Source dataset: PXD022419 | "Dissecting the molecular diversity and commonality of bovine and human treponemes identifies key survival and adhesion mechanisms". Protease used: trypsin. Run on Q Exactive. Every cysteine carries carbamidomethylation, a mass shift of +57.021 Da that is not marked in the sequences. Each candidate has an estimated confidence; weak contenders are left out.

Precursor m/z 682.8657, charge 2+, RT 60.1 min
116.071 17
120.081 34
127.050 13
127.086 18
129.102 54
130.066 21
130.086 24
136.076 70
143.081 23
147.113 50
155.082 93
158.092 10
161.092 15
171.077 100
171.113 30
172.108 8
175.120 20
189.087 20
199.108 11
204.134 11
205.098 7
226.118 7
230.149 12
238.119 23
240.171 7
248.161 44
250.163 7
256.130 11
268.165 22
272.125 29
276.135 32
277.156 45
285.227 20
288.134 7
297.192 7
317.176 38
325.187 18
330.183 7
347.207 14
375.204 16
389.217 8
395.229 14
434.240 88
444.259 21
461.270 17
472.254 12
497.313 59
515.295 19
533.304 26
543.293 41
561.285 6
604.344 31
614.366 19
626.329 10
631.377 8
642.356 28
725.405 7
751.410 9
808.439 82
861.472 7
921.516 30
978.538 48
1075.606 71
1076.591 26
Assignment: TSTPGLGFAVWTK
Chance of being right: 99%
Could also be: none close
Elemental formula: C64H97N15O18 | Cleavages seen: 11 of 12 | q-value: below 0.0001 | Observed mass: 1363.717 Da | Order not shown by the fragments: T1-S2
Ion assignments: [(147.113, "y1"), (248.161, "y2"), (434.240, "y3"), (533.304, "y4"), (604.344, "y5"), (751.410, "y6"), (808.439, "y7"), (921.516, "y8"), (461.270, "y8++"), (978.538, "y9"), (1075.606, "y10"), (189.087, "b2"), (129.102, "y1-H2O"), (130.086, "y1-NH3"), (230.149, "y2-H2O"), (515.295, "y4-H2O"), (171.077, "b2-H2O"), (272.125, "b3-H2O"), (161.092, "a2"), (127.086, "int PG-CO"), (155.082, "int PG"), (171.113, "int GL"), (199.108, "int TP"), (205.098, "int GF"), (238.119, "int TPG-H2O"), (256.130, "int TPG"), (268.165, "int PGL"), (276.135, "int GFA"), (288.134, "int WT"), (325.187, "int PGLG"), (375.204, "int GLGF"), (389.217, "int LGFA"), (472.254, "int PGLGF"), (543.293, "int PGLGFA"), (120.081, "immonium F")]